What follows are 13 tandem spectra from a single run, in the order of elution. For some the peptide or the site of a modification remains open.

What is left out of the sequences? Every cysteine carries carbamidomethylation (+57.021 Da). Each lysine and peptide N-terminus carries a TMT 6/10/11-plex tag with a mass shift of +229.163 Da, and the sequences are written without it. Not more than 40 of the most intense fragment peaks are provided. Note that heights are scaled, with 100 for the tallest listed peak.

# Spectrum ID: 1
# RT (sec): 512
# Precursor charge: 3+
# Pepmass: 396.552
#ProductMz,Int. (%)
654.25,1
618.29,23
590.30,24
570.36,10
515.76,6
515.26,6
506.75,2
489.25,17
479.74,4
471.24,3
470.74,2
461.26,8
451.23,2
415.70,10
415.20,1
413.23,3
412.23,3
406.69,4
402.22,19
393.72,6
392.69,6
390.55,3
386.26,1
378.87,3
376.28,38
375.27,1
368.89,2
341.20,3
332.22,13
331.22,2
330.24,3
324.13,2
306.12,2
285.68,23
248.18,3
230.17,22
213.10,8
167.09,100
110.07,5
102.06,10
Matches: no confident match

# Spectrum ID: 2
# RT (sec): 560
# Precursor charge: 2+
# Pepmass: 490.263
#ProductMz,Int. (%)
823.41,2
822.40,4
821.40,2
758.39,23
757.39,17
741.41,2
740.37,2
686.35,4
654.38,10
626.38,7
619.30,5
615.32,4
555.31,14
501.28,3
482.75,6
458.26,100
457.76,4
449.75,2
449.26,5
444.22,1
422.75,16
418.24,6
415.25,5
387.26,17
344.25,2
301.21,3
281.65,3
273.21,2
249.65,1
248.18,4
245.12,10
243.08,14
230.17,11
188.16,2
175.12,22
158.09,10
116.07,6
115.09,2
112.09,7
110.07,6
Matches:
#1 ANM(ox)GVSR 0.80
Identified fragments:
- y1, 175.12
- y4, 418.24
- b1, 301.21
- b2, 415.25
- b4, 619.30
- y1-NH3, 158.09
- y2-NH3, 245.12
- y5-CH4SO, 501.28
- y6-CH4SO, 615.32
- b4-CH4SO, 555.31
- b5-CH4SO, 654.38
- b6-CH4SO, 741.41
- a1, 273.21
- a2, 387.26
- p-CH4SO++, 458.26
- Imm-R-NH3, 112.09
- cleaved tag, 230.17

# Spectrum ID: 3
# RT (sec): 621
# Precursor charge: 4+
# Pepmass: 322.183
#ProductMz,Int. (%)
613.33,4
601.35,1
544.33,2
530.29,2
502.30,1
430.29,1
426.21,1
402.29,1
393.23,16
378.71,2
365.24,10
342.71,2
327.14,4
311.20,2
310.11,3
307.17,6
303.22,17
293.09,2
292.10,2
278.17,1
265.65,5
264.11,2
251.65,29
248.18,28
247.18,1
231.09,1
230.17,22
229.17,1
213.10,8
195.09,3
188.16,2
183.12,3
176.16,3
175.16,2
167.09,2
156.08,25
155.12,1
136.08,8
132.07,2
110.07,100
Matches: not identified

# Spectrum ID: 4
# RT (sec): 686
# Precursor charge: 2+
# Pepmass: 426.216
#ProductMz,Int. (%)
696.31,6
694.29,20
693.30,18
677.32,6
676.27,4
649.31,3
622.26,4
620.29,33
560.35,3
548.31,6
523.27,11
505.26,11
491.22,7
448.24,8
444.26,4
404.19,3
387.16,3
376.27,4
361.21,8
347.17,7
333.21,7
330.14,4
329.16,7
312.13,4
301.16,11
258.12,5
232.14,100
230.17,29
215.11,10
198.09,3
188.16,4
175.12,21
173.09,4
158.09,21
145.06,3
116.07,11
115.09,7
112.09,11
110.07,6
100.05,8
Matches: unknown

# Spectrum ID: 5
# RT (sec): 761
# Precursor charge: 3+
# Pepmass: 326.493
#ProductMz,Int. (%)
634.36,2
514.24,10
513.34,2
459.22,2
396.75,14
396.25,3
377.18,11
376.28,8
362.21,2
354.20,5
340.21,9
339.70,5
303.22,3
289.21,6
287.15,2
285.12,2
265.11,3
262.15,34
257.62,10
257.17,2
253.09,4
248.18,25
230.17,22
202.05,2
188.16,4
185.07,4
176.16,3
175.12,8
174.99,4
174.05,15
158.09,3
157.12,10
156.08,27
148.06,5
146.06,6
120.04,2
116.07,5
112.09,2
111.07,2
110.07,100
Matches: no peptide assigned

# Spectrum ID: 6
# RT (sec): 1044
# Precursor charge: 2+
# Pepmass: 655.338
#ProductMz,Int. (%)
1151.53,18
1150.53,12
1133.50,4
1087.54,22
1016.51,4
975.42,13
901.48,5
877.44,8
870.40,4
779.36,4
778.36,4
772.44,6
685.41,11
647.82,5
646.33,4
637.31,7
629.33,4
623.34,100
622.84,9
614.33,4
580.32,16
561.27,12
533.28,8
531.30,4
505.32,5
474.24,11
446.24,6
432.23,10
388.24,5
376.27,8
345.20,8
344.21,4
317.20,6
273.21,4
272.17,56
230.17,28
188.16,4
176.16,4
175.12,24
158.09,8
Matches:
#1 DESPM(ox)EK 0.70
Identified fragments:
- y1, 376.27
- y2, 505.32
- b1, 345.20
- b2, 474.24
- b3, 561.27
- y4-CH4SO, 685.41
- y5-CH4SO, 772.44
- y6-CH4SO, 901.48
- b6-CH4SO, 870.40
- a1, 317.20
- a2, 446.24
- a3, 533.28
- p-CH4SO++, 623.34
- p-H2O++, 646.33
- cleaved tag, 230.17

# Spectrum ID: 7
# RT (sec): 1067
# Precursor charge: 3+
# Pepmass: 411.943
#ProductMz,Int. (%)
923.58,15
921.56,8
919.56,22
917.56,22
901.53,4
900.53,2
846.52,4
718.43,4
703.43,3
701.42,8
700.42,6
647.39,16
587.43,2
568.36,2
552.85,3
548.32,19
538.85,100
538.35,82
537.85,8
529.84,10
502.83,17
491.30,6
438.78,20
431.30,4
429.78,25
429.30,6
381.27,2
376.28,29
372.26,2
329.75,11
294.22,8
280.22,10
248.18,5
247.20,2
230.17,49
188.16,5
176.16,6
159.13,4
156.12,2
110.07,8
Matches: none found

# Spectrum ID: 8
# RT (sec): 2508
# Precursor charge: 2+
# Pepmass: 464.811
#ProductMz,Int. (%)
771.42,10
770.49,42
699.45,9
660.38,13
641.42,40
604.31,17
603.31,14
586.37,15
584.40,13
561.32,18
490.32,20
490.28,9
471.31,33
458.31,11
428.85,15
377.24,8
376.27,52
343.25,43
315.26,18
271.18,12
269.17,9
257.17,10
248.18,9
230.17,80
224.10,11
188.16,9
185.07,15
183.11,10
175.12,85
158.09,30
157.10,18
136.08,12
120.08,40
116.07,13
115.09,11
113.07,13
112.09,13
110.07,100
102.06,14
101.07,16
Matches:
#1 LAGLIGR 0.40
#2 VAALGLR 0.05
Identified fragments (best match):
- y1, 175.12
- y4, 458.31
- y6, 586.37
- b1, 343.25
- b3, 471.31
- b4, 584.40
- y1-NH3, 158.09
- a1, 315.26
- Imm-R-NH3, 112.09
- cleaved tag, 230.17

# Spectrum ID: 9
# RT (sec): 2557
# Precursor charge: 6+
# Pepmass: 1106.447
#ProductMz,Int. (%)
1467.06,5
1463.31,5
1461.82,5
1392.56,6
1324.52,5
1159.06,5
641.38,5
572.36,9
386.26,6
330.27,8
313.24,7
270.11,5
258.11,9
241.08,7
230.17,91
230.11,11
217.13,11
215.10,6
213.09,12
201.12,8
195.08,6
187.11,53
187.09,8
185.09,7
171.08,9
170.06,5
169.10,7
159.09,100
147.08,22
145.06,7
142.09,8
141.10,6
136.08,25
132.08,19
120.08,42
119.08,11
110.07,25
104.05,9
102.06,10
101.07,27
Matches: no peptide assigned

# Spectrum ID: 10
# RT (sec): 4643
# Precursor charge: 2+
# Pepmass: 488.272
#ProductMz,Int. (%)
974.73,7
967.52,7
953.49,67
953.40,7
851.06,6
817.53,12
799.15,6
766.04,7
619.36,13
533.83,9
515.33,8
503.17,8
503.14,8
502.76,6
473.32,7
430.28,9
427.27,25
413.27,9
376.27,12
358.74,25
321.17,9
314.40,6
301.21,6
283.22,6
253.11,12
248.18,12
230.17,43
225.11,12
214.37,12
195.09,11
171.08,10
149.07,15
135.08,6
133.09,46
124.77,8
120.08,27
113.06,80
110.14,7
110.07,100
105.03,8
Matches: no confident match

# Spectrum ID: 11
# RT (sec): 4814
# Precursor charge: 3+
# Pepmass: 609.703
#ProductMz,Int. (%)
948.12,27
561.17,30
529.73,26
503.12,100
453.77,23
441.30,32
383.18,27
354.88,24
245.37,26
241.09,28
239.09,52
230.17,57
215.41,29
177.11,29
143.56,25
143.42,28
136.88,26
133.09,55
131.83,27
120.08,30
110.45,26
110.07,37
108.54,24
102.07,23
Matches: no peptide assigned

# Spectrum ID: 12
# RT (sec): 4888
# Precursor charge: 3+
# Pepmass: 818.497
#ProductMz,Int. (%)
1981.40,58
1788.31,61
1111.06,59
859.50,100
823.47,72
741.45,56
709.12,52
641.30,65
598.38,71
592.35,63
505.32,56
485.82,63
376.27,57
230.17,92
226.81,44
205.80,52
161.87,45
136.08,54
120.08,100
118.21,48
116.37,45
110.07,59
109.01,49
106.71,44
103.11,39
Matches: unidentified

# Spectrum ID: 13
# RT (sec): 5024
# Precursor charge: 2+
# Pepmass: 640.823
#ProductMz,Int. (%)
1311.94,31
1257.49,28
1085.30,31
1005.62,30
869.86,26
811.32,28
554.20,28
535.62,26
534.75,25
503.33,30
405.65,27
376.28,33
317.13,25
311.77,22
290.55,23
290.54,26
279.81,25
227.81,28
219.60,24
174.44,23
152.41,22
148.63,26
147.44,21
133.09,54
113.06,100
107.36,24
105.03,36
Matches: unknown

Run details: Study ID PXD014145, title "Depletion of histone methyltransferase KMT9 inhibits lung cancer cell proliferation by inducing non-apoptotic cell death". The sample was prepared from Homo sapiens. Sample conditions: strain: A549; material: cells; time: 3 days after transfection; medium: DMEM with 10% fetal calf serum; mixed conditions: siControl and siKMT9alpha knock-down, 4 replicates each. Digestion was done with trypsin. Measured on Q Exactive (HCD).